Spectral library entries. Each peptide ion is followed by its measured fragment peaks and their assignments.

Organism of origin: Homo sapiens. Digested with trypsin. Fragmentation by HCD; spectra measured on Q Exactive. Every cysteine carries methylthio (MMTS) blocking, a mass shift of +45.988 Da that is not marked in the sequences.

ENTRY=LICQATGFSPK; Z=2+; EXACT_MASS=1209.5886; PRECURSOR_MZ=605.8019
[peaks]
84.045 (2%)(imm. Q-NH3) 84.081 (11%)(imm. K-NH3) 86.097 (100%)(imm. L/I) 101.071 (7%)(imm. Q)
102.055 (4%) 116.070 (2%) 120.081 (22%)(imm. F) 122.009 (9%)
129.052 (2%) 129.102 (14%)(y1-H2O+) 130.086 (2%)(y1-NH3+) 136.075 (3%)
147.113 (14%)(y1+) 157.097 (3%) 167.031 (10%) 182.069 (3%)
197.128 (2%) 199.180 (91%)(a2+) 215.140 (3%) 225.098 (3%)
226.155 (9%)(y2-H2O+) 227.175 (23%)(b2+) 230.061 (2%) 240.133 (4%)
244.165 (38%)(y2+) 249.124 (3%) 261.037 (3%) 278.062 (16%)(internal CQ)
292.128 (3%)(internal GFS) 301.187 (3%) 323.135 (3%) 331.197 (23%)(y3+)
342.127 (3%) 349.097 (3%)(internal CQA) 516.219 (3%) 535.286 (11%)(y5+)
636.333 (12%)(y6+) 707.373 (22%)(y7+) 835.437 (3%)(y8+) 966.414 (3%)(y9-H2O+)
984.423 (15%)(y9+)
END
Estimated probability: 99%

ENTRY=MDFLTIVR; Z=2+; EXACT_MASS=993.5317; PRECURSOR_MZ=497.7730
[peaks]
70.066 (18%) 71.086 (41%) 72.081 (12%)(imm. V) 74.061 (2%)(imm. T)
84.045 (3%) 84.081 (7%) 85.102 (32%) 86.097 (38%)(imm. L/I)
99.117 (6%) 101.060 (18%) 102.055 (5%) 104.053 (90%)(imm. M)
106.050 (2%) 110.072 (8%) 111.045 (11%) 111.118 (2%)
113.133 (2%) 115.087 (2%) 120.081 (100%)(imm. F) 126.055 (6%)
129.055 (35%) 129.102 (6%) 130.086 (3%) 136.076 (17%)
142.097 (7%) 147.065 (40%) 147.113 (3%) 156.047 (2%)
157.133 (8%) 158.092 (8%)(y1-NH3+) 174.058 (23%) 175.088 (2%)
175.119 (39%)(y1+) 185.165 (2%)(internal IV-CO) 187.144 (9%)(internal LT-CO) 201.069 (30%)
202.053 (5%) 213.160 (3%)(internal IV) 215.139 (12%)(internal LT) 219.080 (28%)(a2+)
233.165 (17%)(internal FL-CO) 235.107 (12%)(internal DF-CO) 239.090 (6%) 240.097 (2%)
247.075 (60%)(b2+) 257.161 (20%)(y2-NH3+) 261.159 (7%)(internal FL) 263.103 (8%)(internal DF)
274.187 (9%)(y2+) 310.212 (3%) 332.197 (2%) 344.197 (3%)(internal FLT-H2O)
362.207 (3%)(internal FLT) 380.173 (2%) 387.272 (15%)(y3+) 394.140 (10%)(b3+)
444.297 (2%) 459.222 (2%) 471.292 (3%)(y4-NH3+) 488.319 (60%)(y4+)
583.390 (3%)(y5-H2O+) 601.405 (36%)(y5+) 748.473 (31%)(y6+) 863.495 (15%)(y7+)
END
Estimated probability: 99%

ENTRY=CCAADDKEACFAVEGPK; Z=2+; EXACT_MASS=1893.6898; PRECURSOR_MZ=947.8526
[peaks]
143.082 (8%)(internal AA) 147.113 (7%)(y1+) 155.082 (8%)(internal GP) 163.112 (14%)
219.025 (13%) 220.974 (10%) 223.002 (14%) 223.125 (7%)
226.156 (9%)(y2-H2O+) 244.165 (48%)(y2+) 271.005 (56%)(a2+) 283.175 (9%)(y3-H2O+)
290.062 (42%) 299.001 (68%)(b2+) 301.186 (100%)(y3+) 368.109 (12%)(internal ACF)
370.038 (64%)(b3+) 412.222 (9%)(y4-H2O+) 430.230 (48%)(y4+) 439.139 (9%)
470.193 (8%) 529.296 (28%)(y5+) 600.335 (26%)(y6+) 747.397 (13%)(y7+)
896.398 (30%)(y8+) 941.714 (10%) 964.430 (11%) 967.436 (54%)(y9+)
999.284 (10%) 1096.488 (54%)(y10+) 1224.591 (12%)
END
Estimated probability: 99%